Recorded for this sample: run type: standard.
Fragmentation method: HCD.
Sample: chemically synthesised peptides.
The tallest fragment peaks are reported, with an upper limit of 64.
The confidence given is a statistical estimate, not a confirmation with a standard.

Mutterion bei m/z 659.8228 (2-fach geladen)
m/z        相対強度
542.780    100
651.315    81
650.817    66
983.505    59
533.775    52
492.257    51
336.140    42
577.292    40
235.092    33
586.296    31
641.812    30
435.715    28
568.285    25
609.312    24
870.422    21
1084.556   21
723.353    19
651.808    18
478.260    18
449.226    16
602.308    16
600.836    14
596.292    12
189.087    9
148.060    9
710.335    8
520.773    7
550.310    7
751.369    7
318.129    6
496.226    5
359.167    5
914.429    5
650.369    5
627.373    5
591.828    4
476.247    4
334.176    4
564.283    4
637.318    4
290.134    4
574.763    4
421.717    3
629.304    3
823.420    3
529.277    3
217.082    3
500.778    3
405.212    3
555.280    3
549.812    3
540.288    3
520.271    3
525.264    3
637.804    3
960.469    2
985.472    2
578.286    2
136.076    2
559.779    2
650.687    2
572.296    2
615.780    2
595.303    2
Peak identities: y1 +E 148.060, y2 +S 235.092, y3 +T 336.140, y4 +L 449.226, y5 +F 596.292, y6 +N 710.335, y7 +L 823.420, y10^2 +SRH 602.308, b3 +DSR 359.167, b4 +H 496.226, b5 +L 609.312, b6 +N 723.353, b7 +F 870.422, b7^2 435.715, b8 +L 983.505, b8^2 492.257, b9 +T 1084.556, b9^2 542.780, b10^2 +S 586.296, y2-H2O 217.082, y3-H2O 318.129, y5-H2O 578.286, b9-H2O^2 533.775, b10-H2O^2 577.292, precursor-H2O^2 650.817, precursor-NH3^2 651.315, internal-TS 189.087, internal-NFLT 476.247
Sequences that fit:
1. DSRHLNFLTSE	99%
Modifications: none
Chemical formula: C56H87N17O20
Calculated monoisotopic mass: 1317.6313 Da
Precursor error: -0.2 ppm
Explained intensity: 78%
Backbone bonds with an ion: 9 of 10
Residues whose order the peaks leave open: S2-R3